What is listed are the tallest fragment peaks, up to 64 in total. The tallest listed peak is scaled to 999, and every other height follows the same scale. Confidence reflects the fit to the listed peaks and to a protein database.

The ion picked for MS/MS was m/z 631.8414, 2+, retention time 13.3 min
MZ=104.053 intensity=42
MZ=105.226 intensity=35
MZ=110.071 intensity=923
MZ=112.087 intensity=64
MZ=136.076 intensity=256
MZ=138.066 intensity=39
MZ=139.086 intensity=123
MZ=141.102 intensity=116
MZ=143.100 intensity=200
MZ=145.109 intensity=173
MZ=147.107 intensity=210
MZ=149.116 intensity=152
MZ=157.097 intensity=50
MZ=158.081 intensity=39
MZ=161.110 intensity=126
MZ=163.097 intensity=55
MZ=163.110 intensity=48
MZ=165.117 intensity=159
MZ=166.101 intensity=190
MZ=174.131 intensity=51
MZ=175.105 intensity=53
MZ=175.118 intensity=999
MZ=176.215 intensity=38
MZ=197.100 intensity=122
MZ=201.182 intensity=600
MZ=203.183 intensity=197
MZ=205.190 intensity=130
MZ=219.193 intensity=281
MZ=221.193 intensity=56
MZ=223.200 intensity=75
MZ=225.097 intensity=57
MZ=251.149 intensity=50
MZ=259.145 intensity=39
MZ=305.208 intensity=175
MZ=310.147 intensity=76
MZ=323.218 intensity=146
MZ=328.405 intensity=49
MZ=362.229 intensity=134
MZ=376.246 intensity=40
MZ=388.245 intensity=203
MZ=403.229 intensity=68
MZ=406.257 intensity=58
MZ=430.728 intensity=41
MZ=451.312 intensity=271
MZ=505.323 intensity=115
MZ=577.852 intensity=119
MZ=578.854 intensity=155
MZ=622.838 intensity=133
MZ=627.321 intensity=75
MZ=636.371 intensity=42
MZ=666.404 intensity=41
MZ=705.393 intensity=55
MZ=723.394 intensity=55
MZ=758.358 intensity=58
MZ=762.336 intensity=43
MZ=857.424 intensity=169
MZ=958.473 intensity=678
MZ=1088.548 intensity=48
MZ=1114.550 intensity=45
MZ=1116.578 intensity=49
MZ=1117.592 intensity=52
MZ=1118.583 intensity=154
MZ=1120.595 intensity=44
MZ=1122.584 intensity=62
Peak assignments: [(104.05, "Imm-M"), (110.07, "Imm-H"), (112.09, "Imm-R-17"), (175.12, "y1"), (305.21, "tag ion"), (403.23, "y3"), (406.26, "b1"), (430.73, "b5^2"), (505.32, "b2"), (622.84, "p-18^2"), (627.32, "y5"), (636.37, "b3"), (705.39, "b4-18"), (723.39, "b4"), (758.36, "y6"), (857.42, "y7"), (1088.55, "b7")]
Possible identities:
#1 (itraq8)-TVMSHLDR (0.98)
Molecular formula: C46[13C]7H91N16[15N]O16S
Calculated mass: 1261.6756 Da
Mass error: -5.8 ppm
Share of listed intensity explained: 34%
Order not shown by the fragments: L6-D7

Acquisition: The peptides come from proteins digested with trypsin. Instrument: Q Exactive.